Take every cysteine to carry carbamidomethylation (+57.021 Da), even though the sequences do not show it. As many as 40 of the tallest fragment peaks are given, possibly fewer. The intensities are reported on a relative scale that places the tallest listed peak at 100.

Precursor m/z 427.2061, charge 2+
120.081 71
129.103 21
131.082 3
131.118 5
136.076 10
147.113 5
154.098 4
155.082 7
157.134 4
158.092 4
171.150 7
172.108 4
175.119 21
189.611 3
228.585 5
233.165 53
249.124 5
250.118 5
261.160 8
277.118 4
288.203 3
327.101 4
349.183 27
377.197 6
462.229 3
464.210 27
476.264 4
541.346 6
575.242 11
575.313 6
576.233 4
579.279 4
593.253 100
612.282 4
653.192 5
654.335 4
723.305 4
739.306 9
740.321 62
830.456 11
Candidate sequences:
- LFEDSSR (secure)
PTMs: none; Precursor error: -0.1 ppm; Intensity explained: 71%; Bonds covered: 5 of 6; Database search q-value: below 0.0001; Protein match: Citron Rho-interacting kinase (CIT, O14578); Taxon: Homo sapiens; Residues whose order the peaks leave open: none
Annotation:
| m/z | ion |
|---|---|
| 175.119 | y1 |
| 349.183 | y3 |
| 464.210 | y4 |
| 593.253 | y5 |
| 740.321 | y6 |
| 261.160 | b2 |
| 158.092 | y1-NH3 |
| 575.242 | y5-H2O |
| 233.165 | a2 |
| 249.124 | int. FE-CO |
| 277.118 | int. FE |
| 120.081 | imm. F |

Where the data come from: This sample is of Homo sapiens origin. Arsenite-induced stress granules enriched by mild lysis and differential centrifugation, immunoprecipitated via GFP-G3BP1 on magnetic beads; on-bead reduction, alkylation, digestion, desalting; LC-MS/MS on Orbitrap Exploris 480, positive ESI. Sample details: material: stress granule immunoprecipitate; genotype: FUS P525L; treatment: anti-GFP pull-down (GFP-G3BP1); stress: sodium arsenite 0.5 mM. The peptides result from digestion with trypsin. Instrument: Orbitrap Exploris 480; fragmentation: HCD.